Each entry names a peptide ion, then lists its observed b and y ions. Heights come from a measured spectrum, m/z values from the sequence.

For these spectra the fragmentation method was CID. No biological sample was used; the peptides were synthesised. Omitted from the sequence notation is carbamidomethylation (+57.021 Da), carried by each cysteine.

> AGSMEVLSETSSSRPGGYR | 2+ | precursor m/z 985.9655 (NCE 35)
[
338.182/3 [y(2)]
347.138/5 [b(4)]
395.204/5 [y(3)]
452.225/6 [y(4)]
476.181/6 [b(5)]
534.265/22 [y(10)^2]
549.278/100 [y(5)]
575.249/10 [b(6)]
598.786/8 [y(11)^2]
642.302/13 [y(12)^2]
688.333/14 [b(7)]
698.844/9 [y(13)^2]
705.379/8 [y(6)]
748.379/95 [y(14)^2]
760.357/1 [b(15)^2]
775.365/22 [b(8)]
788.867/1 [b(16)^2]
792.411/11 [y(7)]
812.900/16 [y(15)^2]
878.420/9 [y(16)^2]
879.443/9 [y(8)]
898.910/2 [b(18)^2]
904.408/7 [b(9)]
921.936/30 [y(17)^2]
950.447/8 [y(18)^2]
966.475/10 [y(9)]
1005.456/2 [b(10)]
1067.523/53 [y(10)]
1179.520/33 [b(12)]
1196.565/8 [y(11)]
1266.552/99 [b(13)]
1283.597/19 [y(12)]
1396.682/9 [y(13)]
1422.653/97 [b(14)]
1495.750/3 [y(14)]
1576.727/6 [b(16)]
1624.792/2 [y(15)]
1633.749/6 [b(17)]
1796.812/41 [b(18)]
]

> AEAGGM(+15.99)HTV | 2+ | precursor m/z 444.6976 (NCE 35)
[
201.087/50 [b(2)]
219.134/1 [y(2)]
272.124/14 [b(3)]
329.146/15 [b(4)]
335.634/5 [b(7)^2]
344.658/34 [y(7)^2]
356.193/3 [y(3)]
386.167/17 [b(5)]
409.179/6 [y(8)^2]
503.228/2 [y(4)]
533.202/1 [b(6)]
560.250/10 [y(5)]
617.271/34 [y(6)]
670.261/7 [b(7)]
688.308/100 [y(7)]
771.309/3 [b(8)]
]

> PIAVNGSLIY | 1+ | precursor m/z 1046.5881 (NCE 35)
[
381.250/9 [b(4)]
408.249/4 [y(3)]
495.281/8 [y(4)]
552.303/5 [y(5)]
639.346/8 [b(7)]
666.346/5 [y(6)]
752.430/36 [b(8)]
765.414/5 [y(7)]
836.451/4 [y(8)]
865.514/100 [b(9)]
]

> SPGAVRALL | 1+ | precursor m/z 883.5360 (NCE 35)
[
313.151/4 [b(4)]
316.223/2 [y(3)]
412.219/17 [b(5)]
472.324/16 [y(4)]
568.320/75 [b(6)]
571.393/13 [y(5)]
639.357/24 [b(7)]
642.430/18 [y(6)]
699.451/89 [y(7)]
752.441/100 [b(8)]
796.504/15 [y(8)]
]